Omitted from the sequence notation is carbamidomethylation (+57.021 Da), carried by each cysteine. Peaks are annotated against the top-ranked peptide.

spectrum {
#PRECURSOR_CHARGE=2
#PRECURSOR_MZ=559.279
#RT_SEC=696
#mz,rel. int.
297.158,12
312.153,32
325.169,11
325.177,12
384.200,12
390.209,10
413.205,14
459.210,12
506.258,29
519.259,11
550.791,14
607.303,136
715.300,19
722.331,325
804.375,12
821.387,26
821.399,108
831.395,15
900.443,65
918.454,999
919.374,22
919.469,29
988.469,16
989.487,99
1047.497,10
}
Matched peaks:
- y4, 506.258
- y5, 607.303
- y6, 722.331
- y7, 821.399
- y8, 918.454
- y9, 989.487
- b4, 297.158
- y7-NH3, 804.375
- y8-H2O, 900.443
- internal PVD, 312.153
- internal PVDT, 413.205
Top hit: AGAPVDTETTR (0.99)
Formula: C45H76N14O19
Calculated mass: 1116.5411 Da
Explained intensity: 89%
Cleavages seen: 6 of 10
Source protein: 6-phosphogluconate dehydrogenase, decarboxylating (gnd, Q579X5)
Location: 78-88
Residues the ladder does not order: A1-G2, E8-R11

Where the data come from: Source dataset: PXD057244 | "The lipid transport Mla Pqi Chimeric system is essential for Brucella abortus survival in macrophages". Species: Brucella abortus. Sample conditions: material: cell lysate; extract: Strep-tag affinity pull-down of MpcA (MagStrep XT beads). The proteins underwent trypsin digestion. Spectra were acquired on timsTOF Pro.